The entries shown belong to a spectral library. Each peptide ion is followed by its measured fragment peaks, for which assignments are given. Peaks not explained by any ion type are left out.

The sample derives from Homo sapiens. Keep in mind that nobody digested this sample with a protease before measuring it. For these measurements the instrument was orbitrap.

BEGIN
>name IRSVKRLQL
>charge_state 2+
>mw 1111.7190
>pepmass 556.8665
mz	INTENSITY	ion
1112.726	9999	precursor
999.642	5380	y8
982.615	1899	y8-NH3
843.540	1066	y7
723.462	425	b6-NH3
253.166	390	b2-NH3
853.572	216	b7
370.748	215	b6 2+
242.150	205	y2-H2O
657.440	187	y5
756.507	181	y6
491.320	177	b8 2+
418.778	158	b7-NH3 2+
270.192	141	b2
836.544	133	b7-NH3
584.388	128	b5
243.134	118	y2-NH3
132.102	109	y1
END
Confidence in the match: confident

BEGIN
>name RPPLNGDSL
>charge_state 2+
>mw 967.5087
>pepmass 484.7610
mz	INTENSITY	ion
750.389	9999	b7
132.102	3589	y1
733.363	2357	b7-NH3
464.297	1932	b4
219.134	1921	y2
809.426	1828	a8
254.162	1788	b2
578.339	1788	b5
837.424	1715	b8
635.362	1546	b6
436.304	1091	a4
819.412	1044	b8-H2O
201.124	865	y2-H2O
594.289	806	internal PPLNGD
607.367	752	a6
112.087	652	immonium R-NH3
550.346	556	a5
195.113	500	internal PP
732.378	431	b7-H2O
172.072	335	internal NG
820.394	280	b8-NH3
237.135	244	b2-NH3
351.213	190	b3
318.185	166	b6 2+
316.152	150	y3-H2O
END
Confidence in the match: confident

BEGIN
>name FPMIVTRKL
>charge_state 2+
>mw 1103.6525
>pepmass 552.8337
mz	INTENSITY	ion
860.539	9999	y7
120.081	8630	immonium F
729.496	8262	y6
616.414	6024	y5
217.134	2343	a2
957.590	1919	y8
245.129	1120	b2
517.346	1119	y4
132.102	1079	y1
479.301	1058	y8 2+
112.087	1006	immonium R-NH3
342.185	938	internal PMI
598.402	918	y5-H2O
376.169	686	b3
358.159	663	b3-H2O
END
Confidence in the match: confident